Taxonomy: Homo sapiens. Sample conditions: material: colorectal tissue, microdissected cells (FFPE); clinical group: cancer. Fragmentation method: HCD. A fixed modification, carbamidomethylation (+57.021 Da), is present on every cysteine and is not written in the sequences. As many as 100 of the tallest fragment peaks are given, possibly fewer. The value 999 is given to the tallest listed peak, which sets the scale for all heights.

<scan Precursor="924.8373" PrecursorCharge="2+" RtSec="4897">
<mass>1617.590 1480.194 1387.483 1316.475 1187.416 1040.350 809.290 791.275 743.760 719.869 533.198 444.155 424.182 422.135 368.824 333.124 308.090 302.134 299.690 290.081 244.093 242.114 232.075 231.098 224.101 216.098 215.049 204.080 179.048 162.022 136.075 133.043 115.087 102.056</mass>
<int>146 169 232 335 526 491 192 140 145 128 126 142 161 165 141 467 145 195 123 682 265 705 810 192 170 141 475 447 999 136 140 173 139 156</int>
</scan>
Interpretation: ACTEAEFACHSYNEC
Confidence in the match: 0.99
Molecular formula: C74H105N21O29S3; Mass error: +2.8 ppm; Explained intensity: 75%; Protein's organism: Homo sapiens; Measured neutral mass: 1847.660 Da; Order taken from the database: A1-C2, A8-C9, H10-Y12
Identified fragments:
imm E 102.056
imm C(cam) 133.043
imm Y 136.075
y1 179.048
a2 204.080
NE-CO internal 216.098
TE internal 231.098
b2 232.075
NE internal 244.093
y2-H2O 290.081
TEA internal 302.134
y2 308.090
b3 333.124
y3 422.135
b4-H2O 444.155
b5 533.198
y6-H2O 791.275
y6 809.290
y8 1040.350
y9 1187.416
y10 1316.475
y11 1387.483
y13 1617.590